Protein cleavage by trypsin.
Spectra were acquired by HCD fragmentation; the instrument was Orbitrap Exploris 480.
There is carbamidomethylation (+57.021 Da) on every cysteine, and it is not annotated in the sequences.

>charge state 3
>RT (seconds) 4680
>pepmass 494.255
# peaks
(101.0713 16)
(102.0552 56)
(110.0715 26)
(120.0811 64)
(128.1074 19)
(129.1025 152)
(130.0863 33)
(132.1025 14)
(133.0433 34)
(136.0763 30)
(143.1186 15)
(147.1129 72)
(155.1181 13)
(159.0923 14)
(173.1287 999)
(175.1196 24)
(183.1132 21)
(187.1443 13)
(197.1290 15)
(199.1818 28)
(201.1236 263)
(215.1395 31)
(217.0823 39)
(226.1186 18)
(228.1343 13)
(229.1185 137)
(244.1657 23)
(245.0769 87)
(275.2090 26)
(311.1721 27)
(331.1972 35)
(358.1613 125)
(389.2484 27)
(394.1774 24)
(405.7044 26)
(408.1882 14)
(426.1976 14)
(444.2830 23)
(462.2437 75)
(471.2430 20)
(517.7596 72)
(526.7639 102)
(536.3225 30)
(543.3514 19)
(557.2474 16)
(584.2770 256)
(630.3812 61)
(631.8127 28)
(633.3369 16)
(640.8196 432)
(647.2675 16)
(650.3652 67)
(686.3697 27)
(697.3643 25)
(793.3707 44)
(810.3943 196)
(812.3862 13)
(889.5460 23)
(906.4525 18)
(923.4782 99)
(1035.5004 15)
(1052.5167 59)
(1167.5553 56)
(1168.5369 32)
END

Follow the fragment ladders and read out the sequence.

The precursor appears at m/z 494.255 with charge 3+; its neutral mass is 1479.743 Da.

y series from the C-terminal end, starting value H2O + H+ (19.018):
y1 147.1129: +128.0951 = K
y2 275.2090: +128.0961 = K
y3 389.2484: +114.0394 = N
y4 536.3225: +147.0741 = F
y5 650.3652: +114.0427 = N
y6 810.3943: +160.0291 = C(+57.02)
y7 923.4782: +113.0839 = L/I
y8 1052.5167: +129.0385 = E
y9 1167.5553: +115.0386 = D
From the last y ion up to MH+: 313.20 = a stretch that the mass alone does not identify

Partial sequence: <gap 313.20>DELCNFNKK. L stands for leucine or isoleucine, which have the same mass.

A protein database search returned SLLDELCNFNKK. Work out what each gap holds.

SLL weighs 313.200, for the gap of 313.20.
Peptide mass: 1479.739 Da (calculated).

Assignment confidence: 99%
Ions assigned: 102.0552 (E immonium) | 120.0811 (F immonium) | 129.1025 (y1-H2O) | 130.0863 (y1-NH3) | 133.0433 (C(cam) immonium) | 147.1129 (y1) | 173.1287 (a2) | 183.1132 (b2-H2O) | 201.1236 (b2) | 217.0823 (int DE-CO) | 229.1185 (int LD) | 245.0769 (int DE) | 275.2090 (y2) | 358.1613 (int LDE) | 389.2484 (y3) | 405.7044 (y6 2+) | 462.2437 (y7 2+) | 471.2430 (int LLDE) | 517.7596 (y8-H2O 2+) | 526.7639 (y8 2+) | 536.3225 (y4) | 584.2770 (y9 2+) | 631.8127 (y10-H2O 2+) | 633.3369 (y5-NH3) | 640.8196 (y10 2+) | 650.3652 (y5) | 697.3643 (y11 2+) | 793.3707 (y6-NH3) | 810.3943 (y6) | 906.4525 (y7-NH3) | 923.4782 (y7) | 1035.5004 (y8-NH3) | 1052.5167 (y8) | 1167.5553 (y9)